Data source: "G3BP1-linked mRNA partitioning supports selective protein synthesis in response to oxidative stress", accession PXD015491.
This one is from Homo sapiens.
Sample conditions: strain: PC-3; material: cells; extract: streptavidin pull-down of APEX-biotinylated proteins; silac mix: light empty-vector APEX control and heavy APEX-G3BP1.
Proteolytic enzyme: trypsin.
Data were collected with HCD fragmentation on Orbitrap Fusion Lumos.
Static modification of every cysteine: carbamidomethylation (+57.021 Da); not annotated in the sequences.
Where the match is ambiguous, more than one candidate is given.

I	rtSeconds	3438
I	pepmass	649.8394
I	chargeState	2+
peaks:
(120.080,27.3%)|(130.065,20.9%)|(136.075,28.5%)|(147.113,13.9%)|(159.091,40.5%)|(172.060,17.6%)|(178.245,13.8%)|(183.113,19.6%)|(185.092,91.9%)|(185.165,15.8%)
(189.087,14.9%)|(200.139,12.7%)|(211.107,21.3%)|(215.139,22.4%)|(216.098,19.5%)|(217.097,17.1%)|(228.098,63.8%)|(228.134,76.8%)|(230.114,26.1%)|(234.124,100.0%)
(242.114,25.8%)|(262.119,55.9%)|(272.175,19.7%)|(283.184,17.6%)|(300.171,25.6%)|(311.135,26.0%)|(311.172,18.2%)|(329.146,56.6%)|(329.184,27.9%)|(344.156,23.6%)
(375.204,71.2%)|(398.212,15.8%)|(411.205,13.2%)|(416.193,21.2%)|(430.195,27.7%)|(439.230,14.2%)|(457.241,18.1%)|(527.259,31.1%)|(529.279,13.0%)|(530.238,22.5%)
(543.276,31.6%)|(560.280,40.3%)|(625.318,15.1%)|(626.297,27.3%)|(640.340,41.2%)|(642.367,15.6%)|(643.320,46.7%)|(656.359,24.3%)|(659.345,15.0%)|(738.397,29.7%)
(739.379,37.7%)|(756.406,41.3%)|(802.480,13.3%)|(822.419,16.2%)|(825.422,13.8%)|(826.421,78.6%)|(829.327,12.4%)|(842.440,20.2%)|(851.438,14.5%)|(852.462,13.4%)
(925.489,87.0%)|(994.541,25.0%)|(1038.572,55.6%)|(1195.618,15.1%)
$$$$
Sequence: unknown